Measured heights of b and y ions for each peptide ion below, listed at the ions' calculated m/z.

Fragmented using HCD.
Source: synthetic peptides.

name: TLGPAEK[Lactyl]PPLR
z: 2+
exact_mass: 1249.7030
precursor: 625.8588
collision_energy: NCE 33
mz: [175.119,215.139,272.160,288.203,385.256,406.237,440.250,441.756,482.309,490.282,518.793,575.335,682.425,811.467,882.504,979.557,1036.579]
ab: [13,18,5,4,5,1,2,3,100,45,17,1,42,44,41,28,90]
label: ["y1+","b2+","b3+","y2+","y3+","y6++","b5+","y7++","y4+","y8++","y9++","y10++","y5+","y6+","y7+","y8+","y9+"]

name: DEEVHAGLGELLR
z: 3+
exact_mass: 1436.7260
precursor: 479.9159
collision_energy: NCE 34
mz: [175.119,245.077,288.203,294.179,374.119,401.287,483.280,519.230,530.330,532.814,587.351,597.336,610.247,661.857,681.284,700.435,738.305,757.457,828.494,965.553]
ab: [63,26,27,9,4,51,41,3,17,10,81,7,5,3,4,7,11,82,100,17]
label: ["y1+","b2+","y2+","y5++","b3+","y3+","y9++","b10++","y4+","y10++","y5+","y11++","b5+","y12++","b6+","y6+","b7+","y7+","y8+","y9+"]

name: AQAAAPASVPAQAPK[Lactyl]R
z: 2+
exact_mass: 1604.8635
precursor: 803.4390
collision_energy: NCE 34
mz: [175.119,200.103,271.140,342.177,375.235,413.214,469.775,472.288,510.267,543.325,581.304,597.336,668.336,671.383,742.421,767.405,839.473,938.542,1025.574,1096.611,1193.664,1264.701,1335.738,1406.775]
ab: [10,15,19,15,1,6,1,5,1,3,1,2,1,1,1,1,51,6,10,5,100,13,6,5]
label: ["y1+","b2+","b3+","b4+","y2+","b5+","y8++","y3+","b6+","y4+","b7+","y11++","b8+","y5+","y6+","b9+","y7+","y8+","y9+","y10+","y11+","y12+","y13+","y14+"]